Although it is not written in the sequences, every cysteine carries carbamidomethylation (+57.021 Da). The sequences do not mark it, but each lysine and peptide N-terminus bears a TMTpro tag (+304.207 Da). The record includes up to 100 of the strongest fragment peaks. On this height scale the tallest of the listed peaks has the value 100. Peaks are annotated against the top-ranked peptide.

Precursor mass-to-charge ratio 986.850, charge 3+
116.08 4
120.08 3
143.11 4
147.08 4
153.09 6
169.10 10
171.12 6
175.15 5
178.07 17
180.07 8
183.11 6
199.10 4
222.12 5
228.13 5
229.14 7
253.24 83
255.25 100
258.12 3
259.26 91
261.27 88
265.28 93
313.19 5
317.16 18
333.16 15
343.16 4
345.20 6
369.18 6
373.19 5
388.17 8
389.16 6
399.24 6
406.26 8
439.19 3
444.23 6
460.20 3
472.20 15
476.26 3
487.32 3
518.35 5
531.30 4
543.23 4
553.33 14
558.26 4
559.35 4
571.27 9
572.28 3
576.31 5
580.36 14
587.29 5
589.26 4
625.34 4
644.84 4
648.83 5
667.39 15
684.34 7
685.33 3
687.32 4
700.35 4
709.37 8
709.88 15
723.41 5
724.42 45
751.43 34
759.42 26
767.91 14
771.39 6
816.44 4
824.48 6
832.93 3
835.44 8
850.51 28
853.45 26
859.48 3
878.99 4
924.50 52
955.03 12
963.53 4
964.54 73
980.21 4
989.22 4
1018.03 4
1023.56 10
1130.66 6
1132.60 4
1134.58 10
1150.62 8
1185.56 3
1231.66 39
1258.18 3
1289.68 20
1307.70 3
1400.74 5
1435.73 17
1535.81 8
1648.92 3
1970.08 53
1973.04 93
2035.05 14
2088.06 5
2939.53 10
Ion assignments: b6 (964.54); y6 (924.50); y4 (724.42); b9-H2O (1231.66); b4 (751.43); b5 (850.51); y5 (853.45); b10-NH3 (1289.68); b11 (1435.73); int PSTGE (472.20); y3 (667.39); y2 (580.36); b16 (2035.05); b2 (553.33); y7 (1023.56); y8-NH3 (1134.58); b1 (406.26); y5-H2O (835.44); y8(2+) (576.31); b17-H2O (2088.06); int VIC (373.19); imm(F) (120.08)
Best candidate: TFPTVNPSTGEVICQVAEGSKE
Posterior probability: 99%
Elemental formula: C116[13C]14H210N28[15N]4O43S
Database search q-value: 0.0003
Precursor neutral mass: 2957.528 Da
Cleavage: one end was not made by the enzyme

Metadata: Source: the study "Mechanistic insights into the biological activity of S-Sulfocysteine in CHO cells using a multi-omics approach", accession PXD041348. The material is from Cricetulus griseus. The proteins underwent trypsin digestion. Analysis was carried out on timsTOF Pro.